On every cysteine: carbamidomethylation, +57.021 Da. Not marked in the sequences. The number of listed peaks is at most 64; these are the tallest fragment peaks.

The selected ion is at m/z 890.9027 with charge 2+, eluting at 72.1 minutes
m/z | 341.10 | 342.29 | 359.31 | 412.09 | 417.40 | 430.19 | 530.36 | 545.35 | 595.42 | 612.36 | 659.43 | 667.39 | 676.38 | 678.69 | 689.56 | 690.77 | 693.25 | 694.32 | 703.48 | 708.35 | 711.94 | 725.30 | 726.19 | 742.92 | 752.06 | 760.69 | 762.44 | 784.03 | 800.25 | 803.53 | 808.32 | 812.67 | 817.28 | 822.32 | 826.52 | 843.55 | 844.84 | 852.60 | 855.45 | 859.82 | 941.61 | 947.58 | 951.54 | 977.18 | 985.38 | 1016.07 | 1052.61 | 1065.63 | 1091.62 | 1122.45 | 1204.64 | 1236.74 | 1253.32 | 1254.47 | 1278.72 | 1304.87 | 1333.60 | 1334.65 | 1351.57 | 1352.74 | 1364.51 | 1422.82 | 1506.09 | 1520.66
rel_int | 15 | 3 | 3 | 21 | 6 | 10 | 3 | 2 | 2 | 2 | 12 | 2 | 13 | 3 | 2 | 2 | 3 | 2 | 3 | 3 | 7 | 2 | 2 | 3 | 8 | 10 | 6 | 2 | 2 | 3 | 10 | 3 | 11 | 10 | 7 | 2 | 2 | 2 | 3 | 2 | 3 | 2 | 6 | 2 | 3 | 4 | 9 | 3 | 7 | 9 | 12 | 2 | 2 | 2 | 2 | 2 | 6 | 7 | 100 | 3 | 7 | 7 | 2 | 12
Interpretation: [+42.0106]-SQTAPSDTEYNQRLE
P(correct): 99%
Chemical formula: C73H113N21O31
Theoretical neutral mass: 1779.7911 Da
Precursor error: -0.2 ppm
Share of listed intensity explained: 73%
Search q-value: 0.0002
Protein: L-2-aminoadipate reductase (lys1, P40976)
Organism: Schizosaccharomyces pombe
Precursor neutral mass: 1779.791 Da
Order not shown by the fragments: P5-D7, L14-E15
Matched peaks: {"y11+": 1351.57, "b4-H2O+": 412.09, "b3-H2O+": 341.10, "y11++": 676.38, "y5+": 659.43, "b13+": 1520.66, "b14++ or y14-H2O++": 817.28, "b14-H2O++": 808.32, "b13++": 760.69, "y6+": 822.32, "b4+": 430.19, "b10+": 1122.45, "y8+": 1052.61, "y12+": 1422.82, "y11-NH3+": 1334.65, "y14++": 826.52, "y12++": 711.94, "b12+": 1364.51, "y3+": 417.40, "y13++": 762.44, "y7+": 951.54, "y11-H2O+": 1333.60, "b3+": 359.31, "y11+ iso1": 1352.74, "y4+": 545.35}

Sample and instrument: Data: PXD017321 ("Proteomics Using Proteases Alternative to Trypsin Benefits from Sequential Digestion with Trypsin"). The sample is from Schizosaccharomyces pombe OY26. Experimental condition: strain: oy26; material: whole cell lysate; extract: in-gel digest with GluC. Cleaved with Glu-C. Spectra from LTQ Orbitrap Elite, fragmentation method CID. MS2 resolution: low (0.5 m/z tolerance).